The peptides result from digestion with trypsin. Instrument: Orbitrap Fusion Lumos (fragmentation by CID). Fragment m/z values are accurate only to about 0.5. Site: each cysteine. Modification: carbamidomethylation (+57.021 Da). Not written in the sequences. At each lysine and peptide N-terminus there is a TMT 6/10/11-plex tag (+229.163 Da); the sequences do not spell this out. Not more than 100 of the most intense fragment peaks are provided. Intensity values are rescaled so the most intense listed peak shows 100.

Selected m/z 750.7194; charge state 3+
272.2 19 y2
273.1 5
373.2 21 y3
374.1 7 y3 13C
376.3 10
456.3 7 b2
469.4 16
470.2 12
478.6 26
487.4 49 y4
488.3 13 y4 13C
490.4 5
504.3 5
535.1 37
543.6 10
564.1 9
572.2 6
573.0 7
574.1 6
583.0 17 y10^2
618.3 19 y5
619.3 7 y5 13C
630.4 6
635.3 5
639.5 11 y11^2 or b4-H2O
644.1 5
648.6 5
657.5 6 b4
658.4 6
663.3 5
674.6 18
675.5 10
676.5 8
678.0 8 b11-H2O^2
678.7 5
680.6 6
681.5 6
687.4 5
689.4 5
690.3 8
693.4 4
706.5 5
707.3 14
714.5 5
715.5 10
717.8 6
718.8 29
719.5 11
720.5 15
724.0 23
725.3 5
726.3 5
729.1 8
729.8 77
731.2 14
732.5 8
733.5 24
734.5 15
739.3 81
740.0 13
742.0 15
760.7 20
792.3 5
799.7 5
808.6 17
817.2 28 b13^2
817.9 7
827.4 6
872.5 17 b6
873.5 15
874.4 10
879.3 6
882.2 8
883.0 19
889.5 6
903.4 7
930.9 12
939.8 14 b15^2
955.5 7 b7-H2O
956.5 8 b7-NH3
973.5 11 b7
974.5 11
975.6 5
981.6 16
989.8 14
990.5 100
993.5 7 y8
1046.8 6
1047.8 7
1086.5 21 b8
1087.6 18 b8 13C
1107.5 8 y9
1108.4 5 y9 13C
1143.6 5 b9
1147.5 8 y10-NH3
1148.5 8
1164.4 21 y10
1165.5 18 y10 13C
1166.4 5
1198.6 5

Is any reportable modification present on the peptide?
Reportable modification: yes; oxidation on M12.

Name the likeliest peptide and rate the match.
1) LLSNSQTLGNDM(ox)LMNTPR (secure)

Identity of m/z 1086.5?
Ion: b8. m/z: 1086.5. Corresponds to the first 8 residues (LLSNSQTL), charge 1+.